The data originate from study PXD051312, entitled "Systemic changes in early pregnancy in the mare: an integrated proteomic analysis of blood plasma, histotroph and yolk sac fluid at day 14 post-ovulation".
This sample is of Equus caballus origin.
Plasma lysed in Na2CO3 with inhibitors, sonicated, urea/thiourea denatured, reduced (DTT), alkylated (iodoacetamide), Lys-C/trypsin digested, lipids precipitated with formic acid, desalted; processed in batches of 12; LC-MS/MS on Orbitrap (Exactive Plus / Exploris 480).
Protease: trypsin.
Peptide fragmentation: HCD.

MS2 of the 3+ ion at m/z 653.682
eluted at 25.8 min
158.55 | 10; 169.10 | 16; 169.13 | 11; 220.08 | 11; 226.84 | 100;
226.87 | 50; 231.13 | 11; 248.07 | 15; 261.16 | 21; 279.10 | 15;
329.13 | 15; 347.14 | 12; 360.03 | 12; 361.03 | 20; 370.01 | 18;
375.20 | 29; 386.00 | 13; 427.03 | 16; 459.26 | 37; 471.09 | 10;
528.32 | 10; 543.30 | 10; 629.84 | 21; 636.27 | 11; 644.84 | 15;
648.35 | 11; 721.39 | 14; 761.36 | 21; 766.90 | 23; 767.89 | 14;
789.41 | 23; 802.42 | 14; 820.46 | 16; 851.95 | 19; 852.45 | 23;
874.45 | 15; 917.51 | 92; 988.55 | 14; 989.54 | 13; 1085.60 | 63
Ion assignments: 220.08 = a2; 248.07 = b2; 329.13 = b3-H2O; 347.14 = b3; 459.26 = y8++; 543.30 = y10++; 721.39 = y6; 761.36 = b7; 820.46 = y7; 874.45 = b8; 917.51 = y8; 988.55 = y9; 1085.60 = y10
Rank 1: C(cam)SVTNKALPAPVERTTSK - 90%
Modified residues: carbamidomethylation on C1 | Molecular formula: C82H143N25O28S | Monoisotopic mass: 1958.0255 Da | Explained intensity: 38% | Cleavages seen: 8 of 17 | Protein match: Immunoglobulin heavy constant mu (IGHM, H9GZQ9) | Species: Equus caballus | Observed mass: 1958.024 Da | Order taken from the database: C1-S2, T4-A7, E13-K18